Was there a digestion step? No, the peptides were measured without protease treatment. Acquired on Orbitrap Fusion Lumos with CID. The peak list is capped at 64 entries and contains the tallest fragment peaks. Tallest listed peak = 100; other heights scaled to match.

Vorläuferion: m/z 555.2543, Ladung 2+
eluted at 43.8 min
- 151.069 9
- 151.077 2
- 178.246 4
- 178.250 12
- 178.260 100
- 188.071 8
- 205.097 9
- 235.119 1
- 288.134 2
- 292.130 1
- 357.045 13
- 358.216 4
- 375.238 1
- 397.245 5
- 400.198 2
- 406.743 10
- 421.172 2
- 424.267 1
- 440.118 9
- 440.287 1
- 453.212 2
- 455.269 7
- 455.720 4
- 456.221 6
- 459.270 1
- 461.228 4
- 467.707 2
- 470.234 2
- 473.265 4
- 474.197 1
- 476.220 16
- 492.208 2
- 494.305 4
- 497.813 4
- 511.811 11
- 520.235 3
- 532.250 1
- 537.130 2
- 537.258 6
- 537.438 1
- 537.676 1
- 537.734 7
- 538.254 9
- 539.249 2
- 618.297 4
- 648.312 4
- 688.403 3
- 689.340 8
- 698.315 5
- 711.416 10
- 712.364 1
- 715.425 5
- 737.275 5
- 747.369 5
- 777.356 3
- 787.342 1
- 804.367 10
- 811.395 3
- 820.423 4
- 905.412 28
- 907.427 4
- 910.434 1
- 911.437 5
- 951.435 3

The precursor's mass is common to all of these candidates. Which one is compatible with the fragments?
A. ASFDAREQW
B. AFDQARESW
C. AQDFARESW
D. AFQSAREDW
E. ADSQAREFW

A fits best. b and y ions matched to peaks: 12 for A, 7 for B, 7 for C, 3 for D and 3 for E.

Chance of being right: 99%
Annotated peaks: 905.412 (b(8)), 476.220 (y(7)^2), 804.367 (y(6)), 205.097 (y(1)), 689.340 (y(5)), 648.312 (b(6)), 618.297 (y(4)), 951.435 (y(7)), 777.356 (b(7)), 288.134 (b(3)-18), 467.707 (y(7)-17^2), 421.172 (b(4)), 492.208 (b(5)), 453.212 (b(8)^2), 787.342 (y(6)-17), 474.197 (b(5)-18)